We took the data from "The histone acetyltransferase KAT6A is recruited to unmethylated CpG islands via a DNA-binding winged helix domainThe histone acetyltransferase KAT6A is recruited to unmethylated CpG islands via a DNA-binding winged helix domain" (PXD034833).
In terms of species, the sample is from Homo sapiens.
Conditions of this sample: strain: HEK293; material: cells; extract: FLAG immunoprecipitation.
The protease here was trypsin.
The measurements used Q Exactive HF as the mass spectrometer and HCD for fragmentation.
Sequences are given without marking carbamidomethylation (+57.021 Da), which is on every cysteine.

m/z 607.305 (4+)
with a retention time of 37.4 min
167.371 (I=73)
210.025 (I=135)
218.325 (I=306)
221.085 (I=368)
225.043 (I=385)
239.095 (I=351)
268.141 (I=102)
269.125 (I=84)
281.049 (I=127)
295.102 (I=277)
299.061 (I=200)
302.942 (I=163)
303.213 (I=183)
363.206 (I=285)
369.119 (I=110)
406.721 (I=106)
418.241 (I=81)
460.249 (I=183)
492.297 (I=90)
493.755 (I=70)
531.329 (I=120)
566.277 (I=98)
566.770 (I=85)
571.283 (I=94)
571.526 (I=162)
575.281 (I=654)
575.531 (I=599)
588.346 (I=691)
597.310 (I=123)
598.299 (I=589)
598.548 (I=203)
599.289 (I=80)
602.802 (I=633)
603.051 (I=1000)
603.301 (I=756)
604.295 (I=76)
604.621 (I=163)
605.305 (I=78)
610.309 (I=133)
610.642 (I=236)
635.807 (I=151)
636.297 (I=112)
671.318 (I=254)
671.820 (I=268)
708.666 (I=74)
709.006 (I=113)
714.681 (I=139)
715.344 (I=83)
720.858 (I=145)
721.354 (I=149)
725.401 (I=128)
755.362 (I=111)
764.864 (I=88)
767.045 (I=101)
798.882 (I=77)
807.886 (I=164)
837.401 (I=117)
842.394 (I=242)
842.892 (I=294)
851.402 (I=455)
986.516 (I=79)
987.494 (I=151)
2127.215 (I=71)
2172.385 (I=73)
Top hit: QRPSEERICNAVSSSHGLDRK
Estimated confidence: very high
Monoisotopic mass: 2425.1881 Da
Cleavages seen: 11 of 20
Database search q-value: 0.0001
Source protein: Histone acetyltransferase KAT6A (KAT6A, Q92794)
Protein's organism: Homo sapiens
Order not fixed by the main ion series: Q1-R2, P3-E5, E6-N10, R20-K21
Assignments: b_2-NH3 268.141, y_2 303.213, y_6++ 363.206, y_7++ 406.721, y_3 418.241, y_9++ 493.755, y_4 531.329, y_5 588.346, b_5 598.299, parent-H2O++++ 602.802, parent-NH3++++ 603.051, parent-NH3++++ M+1 603.301, y_16+++ 610.309, y_16+++ M+1 610.642, b_10++ 635.807, b_11++ 671.318, b_11++ M+1 671.820, b_19+++ 708.666, b_19+++ M+1 709.006, y_19+++ 714.681, b_12++ 720.858, b_12++ M+1 721.354, y_6 725.401, b_13-H2O++ 755.362, b_14-H2O++ 798.882, b_14++ 807.886, b_15-H2O++ 842.394, b_15-NH3++ 842.892, b_15++ 851.402, y_9 986.516